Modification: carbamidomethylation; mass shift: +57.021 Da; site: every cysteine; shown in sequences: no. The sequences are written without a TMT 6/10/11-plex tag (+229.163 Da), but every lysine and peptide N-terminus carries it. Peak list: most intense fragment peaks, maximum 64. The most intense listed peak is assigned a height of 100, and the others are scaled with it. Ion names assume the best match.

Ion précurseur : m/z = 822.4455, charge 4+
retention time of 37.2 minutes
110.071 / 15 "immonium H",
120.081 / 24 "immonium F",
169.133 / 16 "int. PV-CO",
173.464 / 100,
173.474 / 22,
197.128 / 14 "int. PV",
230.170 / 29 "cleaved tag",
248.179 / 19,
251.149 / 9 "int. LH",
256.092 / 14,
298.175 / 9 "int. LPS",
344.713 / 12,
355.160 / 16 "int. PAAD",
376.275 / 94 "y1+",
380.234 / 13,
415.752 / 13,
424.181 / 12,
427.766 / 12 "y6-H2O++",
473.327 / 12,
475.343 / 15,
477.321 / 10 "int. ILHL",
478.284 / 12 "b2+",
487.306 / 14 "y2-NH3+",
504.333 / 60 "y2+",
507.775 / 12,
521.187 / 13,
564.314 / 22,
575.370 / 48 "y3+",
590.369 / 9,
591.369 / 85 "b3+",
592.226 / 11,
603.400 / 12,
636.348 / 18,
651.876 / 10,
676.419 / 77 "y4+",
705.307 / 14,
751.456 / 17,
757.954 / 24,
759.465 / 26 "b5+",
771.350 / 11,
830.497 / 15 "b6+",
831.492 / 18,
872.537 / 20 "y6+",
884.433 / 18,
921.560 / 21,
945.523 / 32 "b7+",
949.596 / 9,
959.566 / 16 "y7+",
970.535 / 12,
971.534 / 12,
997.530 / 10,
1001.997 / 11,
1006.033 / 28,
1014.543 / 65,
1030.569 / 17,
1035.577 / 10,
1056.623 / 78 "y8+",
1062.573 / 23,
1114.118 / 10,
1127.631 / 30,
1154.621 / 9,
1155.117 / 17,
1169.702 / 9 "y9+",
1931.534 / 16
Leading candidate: TFLPAADCLLEM(ox)M(ox)ILHLPSPVTAQK
ID confidence: 0.98
Lower-ranked matches: nothing close
Theoretical neutral mass: 3285.7581 Da
Mass error: -1.6 ppm
Intensity explained: 50%
Backbone bonds with an ion: 13 of 24
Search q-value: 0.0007
Protein match: Elongation factor 2 (CTHT_0033570, G0S5T7)
Measured neutral mass: 3285.753 Da

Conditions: Species: Thermochaetoides thermophila. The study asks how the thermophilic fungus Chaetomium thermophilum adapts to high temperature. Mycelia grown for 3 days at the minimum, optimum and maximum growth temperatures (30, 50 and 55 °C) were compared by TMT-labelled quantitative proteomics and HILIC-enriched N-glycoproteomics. Protease: trypsin. These are HCD spectra acquired on Q Exactive Plus.